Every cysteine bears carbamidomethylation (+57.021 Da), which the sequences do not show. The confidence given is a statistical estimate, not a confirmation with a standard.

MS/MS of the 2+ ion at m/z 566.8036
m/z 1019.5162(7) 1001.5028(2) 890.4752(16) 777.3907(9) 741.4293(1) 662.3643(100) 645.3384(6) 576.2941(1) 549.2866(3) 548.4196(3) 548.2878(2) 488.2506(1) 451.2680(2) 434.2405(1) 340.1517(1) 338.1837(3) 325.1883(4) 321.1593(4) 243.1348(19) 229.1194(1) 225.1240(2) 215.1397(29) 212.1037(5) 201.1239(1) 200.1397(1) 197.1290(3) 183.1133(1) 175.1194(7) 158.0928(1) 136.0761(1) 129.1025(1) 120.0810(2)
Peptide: LELDPNLYR (99%)
Chemical formula: C51H81N13O16 | Precursor error: +0.2 ppm | Explained intensity: 93% | Bonds covered: 7 of 8 | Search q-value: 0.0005
Ion assignments: 136.0761 [Imm-Y]; 158.0928 [y1-NH3]; 175.1194 [y1]; 201.1239 [LD-CO internal]; 212.1037 [PN internal]; 215.1397 [a2]; 225.1240 [b2-H2O]; 229.1194 [LD internal]; 243.1348 [b2]; 321.1593 [y2-NH3]; 325.1883 [PNL internal]; 338.1837 [y2]; 434.2405 [y3-NH3]; 451.2680 [y3]; 488.2506 [PNLY internal]; 548.2878 [y4-NH3]; 645.3384 [y5-NH3]; 662.3643 [y5]; 777.3907 [y6]; 890.4752 [y7]; 1001.5028 [y8-H2O]; 1019.5162 [y8]

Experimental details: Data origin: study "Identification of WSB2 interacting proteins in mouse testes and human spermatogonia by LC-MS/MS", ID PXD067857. Species in the dataset: Homo sapiens and Mus musculus. Sample details: material: testis lysate; treatment: anti-WSB2 pull-down. Digestion was done with trypsin. Mass spectrometer: Orbitrap Fusion Lumos. Multiply charged fragments may be listed at their singly charged m/z, since the data were charge-deconvoluted.